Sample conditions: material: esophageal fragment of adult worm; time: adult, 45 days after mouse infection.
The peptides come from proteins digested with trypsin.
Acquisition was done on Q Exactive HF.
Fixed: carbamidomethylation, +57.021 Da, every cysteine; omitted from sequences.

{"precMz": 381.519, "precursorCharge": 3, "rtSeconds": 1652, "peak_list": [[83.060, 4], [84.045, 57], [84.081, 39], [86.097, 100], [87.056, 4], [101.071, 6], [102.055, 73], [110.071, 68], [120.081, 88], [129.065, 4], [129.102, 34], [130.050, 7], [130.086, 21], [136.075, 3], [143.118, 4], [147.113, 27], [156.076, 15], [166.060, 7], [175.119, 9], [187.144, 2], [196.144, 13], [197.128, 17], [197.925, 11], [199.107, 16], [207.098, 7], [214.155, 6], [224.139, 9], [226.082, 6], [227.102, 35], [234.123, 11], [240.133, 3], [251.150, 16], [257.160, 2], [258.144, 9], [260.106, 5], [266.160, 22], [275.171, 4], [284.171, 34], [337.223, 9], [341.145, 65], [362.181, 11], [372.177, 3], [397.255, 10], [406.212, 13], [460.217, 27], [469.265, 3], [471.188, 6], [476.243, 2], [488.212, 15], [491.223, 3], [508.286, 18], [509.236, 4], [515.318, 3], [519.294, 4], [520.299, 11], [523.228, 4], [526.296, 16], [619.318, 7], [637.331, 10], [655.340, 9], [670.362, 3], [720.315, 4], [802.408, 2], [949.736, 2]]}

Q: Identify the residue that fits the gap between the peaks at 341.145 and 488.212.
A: It works out to 147.067, which fits phenylalanine (F) (residue mass 147.068).

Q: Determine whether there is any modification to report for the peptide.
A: No modification to report.

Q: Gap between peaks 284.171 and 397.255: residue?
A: The interval measures 113.084 and matches leucine or isoleucine (L/I), residue mass 113.084.

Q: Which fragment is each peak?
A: [(84.045, "E-18 immonium"), (84.081, "K-17 immonium"), (86.097, "L/I immonium"), (87.056, "N immonium"), (102.055, "E immonium"), (110.071, "H immonium"), (120.081, "F immonium"), (129.102, "y(1)-18"), (130.086, "y(1)-17"), (147.113, "y(1)"), (199.107, "a(2)"), (227.102, "b(2)"), (251.150, "internal-IH"), (266.160, "y(2)-18"), (284.171, "y(2)"), (341.145, "b(3)"), (372.177, "internal-EEI"), (397.255, "y(3)"), (460.217, "a(4)"), (471.188, "b(4)-17"), (488.212, "b(4)"), (508.286, "y(4)-18"), (509.236, "internal-EEIH"), (526.296, "y(4)"), (637.331, "y(5)-18"), (655.340, "y(5)"), (802.408, "y(6)")]

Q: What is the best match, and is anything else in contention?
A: PENFEEIHK
Match confidence: firm